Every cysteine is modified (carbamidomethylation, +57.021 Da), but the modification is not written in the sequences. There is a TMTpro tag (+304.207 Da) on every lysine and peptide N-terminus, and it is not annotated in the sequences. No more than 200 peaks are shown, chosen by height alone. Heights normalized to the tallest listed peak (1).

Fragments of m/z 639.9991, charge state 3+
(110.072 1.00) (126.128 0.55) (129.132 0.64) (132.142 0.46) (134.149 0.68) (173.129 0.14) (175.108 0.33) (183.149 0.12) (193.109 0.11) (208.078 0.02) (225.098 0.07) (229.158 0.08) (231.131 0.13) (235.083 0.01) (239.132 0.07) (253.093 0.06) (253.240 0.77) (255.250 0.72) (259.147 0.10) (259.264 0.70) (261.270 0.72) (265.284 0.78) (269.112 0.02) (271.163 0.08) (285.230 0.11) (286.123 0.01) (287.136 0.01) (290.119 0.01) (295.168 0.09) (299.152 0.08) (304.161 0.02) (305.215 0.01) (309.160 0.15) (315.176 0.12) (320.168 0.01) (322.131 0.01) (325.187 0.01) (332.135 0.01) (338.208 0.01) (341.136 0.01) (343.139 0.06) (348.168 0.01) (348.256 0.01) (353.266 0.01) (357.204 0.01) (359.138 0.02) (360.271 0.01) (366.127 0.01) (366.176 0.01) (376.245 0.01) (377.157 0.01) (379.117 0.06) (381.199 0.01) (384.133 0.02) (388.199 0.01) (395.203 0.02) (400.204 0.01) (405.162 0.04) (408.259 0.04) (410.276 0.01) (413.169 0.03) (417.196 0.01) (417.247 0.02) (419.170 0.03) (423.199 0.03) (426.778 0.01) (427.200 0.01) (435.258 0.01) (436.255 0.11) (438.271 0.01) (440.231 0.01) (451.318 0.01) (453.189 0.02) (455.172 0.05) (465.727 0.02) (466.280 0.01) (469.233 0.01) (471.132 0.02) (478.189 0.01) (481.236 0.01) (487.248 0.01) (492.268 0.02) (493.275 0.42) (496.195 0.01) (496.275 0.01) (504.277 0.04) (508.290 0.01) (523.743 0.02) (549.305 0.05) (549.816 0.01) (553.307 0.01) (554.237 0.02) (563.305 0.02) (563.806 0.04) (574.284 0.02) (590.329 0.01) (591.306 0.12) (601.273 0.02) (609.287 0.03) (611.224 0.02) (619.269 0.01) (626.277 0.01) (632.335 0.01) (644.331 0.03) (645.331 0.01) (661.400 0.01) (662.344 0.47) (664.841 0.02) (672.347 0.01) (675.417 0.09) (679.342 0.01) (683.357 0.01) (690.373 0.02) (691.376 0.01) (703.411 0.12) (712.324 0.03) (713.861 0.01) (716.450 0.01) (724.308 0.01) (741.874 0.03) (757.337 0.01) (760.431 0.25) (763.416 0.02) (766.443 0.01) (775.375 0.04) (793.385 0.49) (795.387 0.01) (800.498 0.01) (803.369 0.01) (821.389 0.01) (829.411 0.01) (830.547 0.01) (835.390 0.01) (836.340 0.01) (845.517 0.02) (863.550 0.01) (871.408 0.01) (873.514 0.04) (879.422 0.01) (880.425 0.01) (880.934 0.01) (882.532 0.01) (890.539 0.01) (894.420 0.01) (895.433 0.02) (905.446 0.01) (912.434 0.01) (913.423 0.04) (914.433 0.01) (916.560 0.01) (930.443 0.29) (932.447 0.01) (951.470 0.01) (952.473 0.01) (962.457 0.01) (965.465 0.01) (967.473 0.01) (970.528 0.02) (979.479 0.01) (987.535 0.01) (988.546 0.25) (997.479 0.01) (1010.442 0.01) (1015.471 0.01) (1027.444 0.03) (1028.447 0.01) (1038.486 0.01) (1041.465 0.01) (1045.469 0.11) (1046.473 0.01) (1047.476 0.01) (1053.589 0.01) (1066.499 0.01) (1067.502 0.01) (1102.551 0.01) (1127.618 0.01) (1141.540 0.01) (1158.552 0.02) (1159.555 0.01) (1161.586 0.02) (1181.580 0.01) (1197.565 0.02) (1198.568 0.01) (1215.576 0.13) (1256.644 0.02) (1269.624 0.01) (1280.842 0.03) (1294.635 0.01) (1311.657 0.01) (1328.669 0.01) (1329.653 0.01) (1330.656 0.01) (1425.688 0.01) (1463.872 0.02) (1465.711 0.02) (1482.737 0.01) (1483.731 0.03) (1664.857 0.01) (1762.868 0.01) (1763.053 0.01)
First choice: MGPIGLDHMASSIER 90%; or MGPLGLDHMASSIER 10%
Modifications: only the fixed ones; Theoretical neutral mass: 1916.9773 Da; Precursor mass error: -0.9 ppm; Bond coverage: 13 of 14; Observed mass: 1916.975 Da; Residues the ladder does not order: E14-R15
Peak annotations for the first candidate: {"110.07": "H immonium", "126.13": "reporter", "129.13": "reporter", "132.14": "reporter", "134.15": "reporter", "287.14": "y2-NH3", "290.12": "int MAS", "304.16": "y2", "305.22": "cleaved tag", "325.19": "int GPIG", "366.18": "int LDH", "384.13": "int DHM", "408.26": "a1", "417.20": "int SSIE", "417.25": "y3", "423.20": "int GLDH", "436.26": "b1", "455.17": "int DHMA", "465.73": "y8(2+)", "487.25": "y4-NH3", "493.28": "b2", "496.28": "int PIGLD", "504.28": "y4", "563.31": "b8(2+)", "574.28": "y5-NH3", "590.33": "b3", "591.31": "y5", "644.33": "y6-H2O", "645.33": "y6-H2O 13C", "662.34": "y6", "664.84": "y12(2+)", "675.42": "a4", "703.41": "b4", "741.87": "y14(2+)", "760.43": "b5", "775.38": "y7-H2O", "793.39": "y7", "845.52": "a6", "873.51": "b6", "912.43": "y8-H2O", "913.42": "y8-NH3", "914.43": "y8-NH3 13C", "930.44": "y8", "970.53": "b7-H2O", "988.55": "b7", "1045.47": "y9", "1046.47": "y9 13C", "1047.48": "y9 13C2", "1141.54": "y10-NH3", "1158.55": "y10", "1159.56": "y10 13C", "1197.57": "y11-H2O", "1198.57": "y11-H2O 13C", "1215.58": "y11", "1256.64": "b9", "1328.67": "y12", "1465.71": "y14-NH3", "1482.74": "y14", "1483.73": "b12-H2O"}

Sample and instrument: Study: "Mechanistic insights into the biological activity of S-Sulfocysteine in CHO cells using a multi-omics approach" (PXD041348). Organism: Cricetulus griseus. The enzyme used for digestion was trypsin. Note that the instrument was timsTOF Pro.